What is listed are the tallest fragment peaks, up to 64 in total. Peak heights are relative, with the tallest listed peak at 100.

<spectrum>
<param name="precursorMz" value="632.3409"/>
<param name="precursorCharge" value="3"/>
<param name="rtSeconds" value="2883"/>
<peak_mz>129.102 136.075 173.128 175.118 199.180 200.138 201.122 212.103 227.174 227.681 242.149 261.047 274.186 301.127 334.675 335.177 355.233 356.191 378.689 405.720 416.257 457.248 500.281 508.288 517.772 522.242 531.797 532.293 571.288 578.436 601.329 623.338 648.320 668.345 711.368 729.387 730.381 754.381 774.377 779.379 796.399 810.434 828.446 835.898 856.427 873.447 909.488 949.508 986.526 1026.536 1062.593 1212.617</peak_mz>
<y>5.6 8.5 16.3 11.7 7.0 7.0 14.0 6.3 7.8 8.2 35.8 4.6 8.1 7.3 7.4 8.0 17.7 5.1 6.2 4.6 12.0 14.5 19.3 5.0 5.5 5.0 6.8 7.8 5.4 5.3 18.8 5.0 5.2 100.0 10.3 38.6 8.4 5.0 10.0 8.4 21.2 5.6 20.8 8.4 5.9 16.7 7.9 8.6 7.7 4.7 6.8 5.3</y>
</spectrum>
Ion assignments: 175.118 = y1, 334.675 = y6^2, 355.233 = int LLQ, 378.689 = b6-18^2, 457.248 = y4, 571.288 = y5, 668.345 = y6, 711.368 = b12-17^2, 774.377 = b6, 779.379 = y7-17, 796.399 = y7, 856.427 = b7-17, 873.447 = b7, 909.488 = y8, 986.526 = b8
Top candidate: IMK[Carbamyl]QTEVLLQPNPNAR
Certainty: uncertain, 60%
Other candidates: [Carbamyl]-IMKQTEVLLQPNPNAR, outside chance, 25%
The doubt is over which residue is modified.
Protein's organism: Homo sapiens
Neutral mass: 1894.001 Da

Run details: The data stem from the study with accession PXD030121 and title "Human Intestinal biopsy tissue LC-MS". This one is from Homo sapiens. Digestion was done with trypsin. Precursors were fragmented using HCD; instrument: Orbitrap Exploris 480.